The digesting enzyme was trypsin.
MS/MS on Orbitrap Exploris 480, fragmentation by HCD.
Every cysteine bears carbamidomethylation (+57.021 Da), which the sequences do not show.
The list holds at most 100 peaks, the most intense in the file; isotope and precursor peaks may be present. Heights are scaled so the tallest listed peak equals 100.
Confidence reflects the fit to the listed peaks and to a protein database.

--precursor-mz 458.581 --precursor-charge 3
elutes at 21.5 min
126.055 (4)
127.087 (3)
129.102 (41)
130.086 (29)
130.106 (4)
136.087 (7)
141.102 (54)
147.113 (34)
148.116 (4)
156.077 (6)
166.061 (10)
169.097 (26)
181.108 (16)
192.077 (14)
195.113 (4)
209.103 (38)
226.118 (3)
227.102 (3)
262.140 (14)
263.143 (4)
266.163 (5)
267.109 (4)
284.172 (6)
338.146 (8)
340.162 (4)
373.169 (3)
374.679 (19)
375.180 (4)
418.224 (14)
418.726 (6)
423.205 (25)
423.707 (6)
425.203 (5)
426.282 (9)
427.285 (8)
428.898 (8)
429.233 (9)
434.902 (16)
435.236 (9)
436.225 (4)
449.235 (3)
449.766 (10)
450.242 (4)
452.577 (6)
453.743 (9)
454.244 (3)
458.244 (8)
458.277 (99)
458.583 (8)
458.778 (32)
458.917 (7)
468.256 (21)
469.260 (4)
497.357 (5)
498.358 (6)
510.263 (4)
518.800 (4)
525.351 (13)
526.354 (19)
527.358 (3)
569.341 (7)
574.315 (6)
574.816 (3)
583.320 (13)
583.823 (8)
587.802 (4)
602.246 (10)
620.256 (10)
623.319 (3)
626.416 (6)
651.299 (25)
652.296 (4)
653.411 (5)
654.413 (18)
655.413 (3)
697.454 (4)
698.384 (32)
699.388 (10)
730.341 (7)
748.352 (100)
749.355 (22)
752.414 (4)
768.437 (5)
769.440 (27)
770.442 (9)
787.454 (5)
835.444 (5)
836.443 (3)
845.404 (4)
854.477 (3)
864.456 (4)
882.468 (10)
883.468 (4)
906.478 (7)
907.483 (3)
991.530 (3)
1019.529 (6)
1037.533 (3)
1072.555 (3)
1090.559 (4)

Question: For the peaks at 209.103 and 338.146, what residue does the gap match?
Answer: Between the peaks lies a gap of 129.043, matching glutamate (E), for which the residue mass is 129.043.

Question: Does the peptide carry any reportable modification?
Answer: No, none to report.

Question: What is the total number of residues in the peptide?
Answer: Residue count: 12.

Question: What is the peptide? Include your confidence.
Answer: {"AHELIRADPSHK": "98%"}

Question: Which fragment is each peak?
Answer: 147.113 (y1) | 284.172 (y2) | 468.256 (y4) | 518.800 (y9^2+) | 583.320 (y10^2+) | 434.902 (y11^3+) | 209.103 (b2) | 338.146 (b3) | 226.118 (b4^2+) | 906.478 (b8) | 453.743 (b8^2+) | 1090.559 (b10) | 129.102 (y1-H2O) | 130.086 (y1-NH3) | 266.163 (y2-H2O) | 450.242 (y4-H2O) | 574.315 (y10-H2O^2+) | 1072.555 (b10-H2O) | 181.108 (a2) | 452.577 (prec-H2O^3+) | 458.583 (prec^3+) | 130.106 (y1-H2O 13C) | 148.116 (y1 13C) | 435.236 (y11^3+ 13C) | 454.244 (b8^2+ 13C) | 458.917 (prec^3+ 13C) | 469.260 (y4 13C) | 574.816 (y10-H2O^2+ 13C) | 583.823 (y10^2+ 13C) | 907.483 (b8 13C)